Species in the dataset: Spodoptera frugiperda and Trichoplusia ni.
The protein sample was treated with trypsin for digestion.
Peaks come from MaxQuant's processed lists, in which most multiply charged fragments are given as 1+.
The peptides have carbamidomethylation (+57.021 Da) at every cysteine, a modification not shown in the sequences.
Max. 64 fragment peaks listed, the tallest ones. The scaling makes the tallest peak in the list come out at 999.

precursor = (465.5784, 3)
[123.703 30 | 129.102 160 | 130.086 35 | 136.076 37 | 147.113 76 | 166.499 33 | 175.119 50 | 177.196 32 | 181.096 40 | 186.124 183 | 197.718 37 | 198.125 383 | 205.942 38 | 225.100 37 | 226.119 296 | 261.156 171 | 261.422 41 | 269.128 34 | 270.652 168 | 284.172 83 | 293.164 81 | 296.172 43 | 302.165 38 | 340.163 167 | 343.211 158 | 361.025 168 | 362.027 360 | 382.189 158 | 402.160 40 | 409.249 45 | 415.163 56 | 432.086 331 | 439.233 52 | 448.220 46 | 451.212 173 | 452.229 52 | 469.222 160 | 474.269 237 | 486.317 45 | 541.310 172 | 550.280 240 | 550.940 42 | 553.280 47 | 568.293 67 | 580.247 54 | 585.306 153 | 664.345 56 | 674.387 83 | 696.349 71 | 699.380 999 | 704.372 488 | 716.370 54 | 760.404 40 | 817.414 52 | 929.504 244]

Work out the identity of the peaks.
y1-H2O 129.102, y1-NH3 130.086, y1 147.113, y2 261.156, b6-NH3(2+) 340.163, b3 382.189, int. PQNV 439.233, b4-H2O 451.212, b8-H2O(2+) 452.229, b4 469.222, y4 474.269, b5-H2O 550.280, b5 568.293, y5-NH3 585.306, b6 696.349, y6 699.380

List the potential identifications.
#1 MLHSVQPQNVNK, 0.99

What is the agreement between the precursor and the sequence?
Calculation gives m/z 465.5785, hence an error of -0.2 ppm.

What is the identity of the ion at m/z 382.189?
The signal at m/z 382.189 is annotated b3: the first 3 residues (MLH), charge 1+.